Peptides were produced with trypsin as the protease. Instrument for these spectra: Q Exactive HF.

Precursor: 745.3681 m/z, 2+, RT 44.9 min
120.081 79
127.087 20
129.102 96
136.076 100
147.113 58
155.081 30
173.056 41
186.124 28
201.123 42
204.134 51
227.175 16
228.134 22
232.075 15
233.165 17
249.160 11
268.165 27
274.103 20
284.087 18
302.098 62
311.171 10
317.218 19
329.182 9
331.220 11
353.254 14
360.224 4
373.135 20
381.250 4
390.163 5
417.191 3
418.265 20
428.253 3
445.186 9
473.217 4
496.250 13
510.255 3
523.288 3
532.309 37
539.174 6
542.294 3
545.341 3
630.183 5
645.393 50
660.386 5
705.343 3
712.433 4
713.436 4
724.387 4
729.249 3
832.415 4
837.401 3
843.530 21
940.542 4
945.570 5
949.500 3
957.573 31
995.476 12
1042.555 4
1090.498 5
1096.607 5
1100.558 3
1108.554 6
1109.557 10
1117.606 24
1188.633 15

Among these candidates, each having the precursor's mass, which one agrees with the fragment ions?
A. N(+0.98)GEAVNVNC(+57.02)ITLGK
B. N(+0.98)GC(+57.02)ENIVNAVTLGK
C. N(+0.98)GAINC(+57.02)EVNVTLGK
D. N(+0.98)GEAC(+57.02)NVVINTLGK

Option: D; peptide: N(+0.98)GEAC(+57.02)NVVINTLGK.

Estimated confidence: near certain, 98%
What each peak is: 129.102 (y1-H2O), 147.113 (y1), 173.056 (b2), 186.124 (y2-H2O), 204.134 (y2), 228.134 (int IN), 232.075 (int AC(+57.02)), 274.103 (a3), 284.087 (b3-H2O), 302.098 (b3), 311.171 (int INT-H2O), 317.218 (y3), 329.182 (int INT), 373.135 (b4), 418.265 (y4), 428.253 (int VINT), 445.186 (int AC(+57.02)NV), 473.217 (int C(+57.02)NVV), 532.309 (y5), 630.183 (b6-NH3), 645.393 (y6), 729.249 (b7-NH3), 843.530 (y8), 940.542 (y9-NH3), 957.573 (y9), 1117.606 (y10), 1188.633 (y11)